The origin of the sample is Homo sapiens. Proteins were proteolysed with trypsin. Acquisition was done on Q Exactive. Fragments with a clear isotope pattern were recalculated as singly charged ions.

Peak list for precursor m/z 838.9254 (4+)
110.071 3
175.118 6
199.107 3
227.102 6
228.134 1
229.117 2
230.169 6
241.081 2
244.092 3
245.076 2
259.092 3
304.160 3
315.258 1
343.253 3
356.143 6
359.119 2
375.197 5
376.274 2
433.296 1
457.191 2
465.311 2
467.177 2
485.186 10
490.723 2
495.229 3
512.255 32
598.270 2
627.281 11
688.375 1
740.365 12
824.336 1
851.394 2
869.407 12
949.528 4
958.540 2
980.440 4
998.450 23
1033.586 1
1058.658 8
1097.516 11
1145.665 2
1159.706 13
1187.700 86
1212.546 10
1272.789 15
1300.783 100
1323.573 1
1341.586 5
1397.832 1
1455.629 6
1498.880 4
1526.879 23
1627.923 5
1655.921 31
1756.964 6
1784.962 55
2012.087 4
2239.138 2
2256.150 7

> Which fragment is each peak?
175.118 -> y1 | 304.160 -> y2 | 375.197 -> y3 | 512.255 -> y4 | 627.281 -> y5 | 740.365 -> y6 | 869.407 -> y7 | 998.450 -> y8 | 1097.516 -> y9 | 1212.546 -> y10 | 1341.586 -> y11 | 1455.629 -> y12 | 343.253 -> b1 | 465.311 -> b4++ | 1058.658 -> b5 | 1187.700 -> b6 | 1300.783 -> b7 | 1397.832 -> b8 | 1526.879 -> b9 | 1655.921 -> b10 | 1784.962 -> b11 | 949.528 -> b12++ | 2012.087 -> b13 | 2256.150 -> b15 | 495.229 -> y4-NH3 | 851.394 -> y7-H2O | 980.440 -> y8-H2O | 490.723 -> y8-H2O++ | 1323.573 -> y11-H2O | 2239.138 -> b15-NH3 | 315.258 -> a1 | 1159.706 -> a6 | 1272.789 -> a7 | 1498.880 -> a9 | 1627.923 -> a10 | 1756.964 -> a11 | 199.107 -> int. PE-CO | 227.102 -> int. PE | 228.134 -> int. LN | 229.117 -> int. VE | 241.081 -> int. EE-H2O | 244.092 -> int. NE | 245.076 -> int. ED | 259.092 -> int. EE | 356.143 -> int. PEE | 359.119 -> int. NED | 485.186 -> int. PEEE | 598.270 -> int. PEEEL | 110.071 -> imm H | 230.169 -> whole tag

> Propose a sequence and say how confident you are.
  (+229.16)-LTQK(+229.16)EEIPEEELNEDVEEIDHAER: 99%

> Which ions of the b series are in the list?
b1, b4, b5, b6, b7, b8, b9, b10, b11, b12, b13 and b15.

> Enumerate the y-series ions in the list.
y1, y2, y3, y4, y5, y6, y7, y8, y9, y10, y11 and y12.

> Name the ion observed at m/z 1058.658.
Assignment for m/z 1058.658: b5, i.e. the first 5 residues (LTQKE), charge 1+.